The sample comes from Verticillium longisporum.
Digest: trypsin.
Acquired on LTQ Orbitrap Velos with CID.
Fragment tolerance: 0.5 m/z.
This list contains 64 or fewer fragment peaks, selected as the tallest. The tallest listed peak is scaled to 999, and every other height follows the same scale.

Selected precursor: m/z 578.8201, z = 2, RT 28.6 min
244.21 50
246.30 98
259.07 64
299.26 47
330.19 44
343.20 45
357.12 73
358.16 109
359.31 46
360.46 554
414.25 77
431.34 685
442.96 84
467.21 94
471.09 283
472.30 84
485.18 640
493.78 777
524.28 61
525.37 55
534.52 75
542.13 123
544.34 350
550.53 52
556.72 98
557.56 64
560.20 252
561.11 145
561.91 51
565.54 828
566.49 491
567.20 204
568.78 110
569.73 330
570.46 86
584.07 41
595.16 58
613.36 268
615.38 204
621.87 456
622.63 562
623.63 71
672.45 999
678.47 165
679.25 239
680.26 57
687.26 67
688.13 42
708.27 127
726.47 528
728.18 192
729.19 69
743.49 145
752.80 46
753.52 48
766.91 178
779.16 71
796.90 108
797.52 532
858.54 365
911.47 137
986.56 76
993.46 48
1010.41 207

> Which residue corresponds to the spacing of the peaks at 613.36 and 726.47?
The distance between the peaks is 113.11, which fits the residue mass of leucine or isoleucine (L/I), 113.08.

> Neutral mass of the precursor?
In daltons, 1155.626, from (m/z − 1.00728) × 2.

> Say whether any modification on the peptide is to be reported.
No, nothing to report.

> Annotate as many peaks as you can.
- 246.30: y2
- 360.46: y3
- 431.34: y4
- 544.34: y5
- 615.38: y6
- 672.45: y7
- 743.49: y8
- 858.54: y9
- 986.56: y10
- 493.78: y10++
- 550.53: y11++
- 299.26: b3
- 485.18: b5
- 613.36: b7
- 726.47: b8
- 797.52: b9
- 911.47: b10
- 343.20: y3-NH3
- 467.21: b5-H2O
- 524.28: b6-H2O
- 993.46: b11-NH3
- 569.73: precursor-H2O++

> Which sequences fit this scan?
GIQDAGAIANVK
Estimated confidence: 0.99

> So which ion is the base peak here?
The ion y7 gives the peak at m/z 672.45; it corresponds to the last 7 residues (GAIANVK), charge 1+.

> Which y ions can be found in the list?
y2, y3, y4, y5, y6, y7, y8, y9, y10 and y11.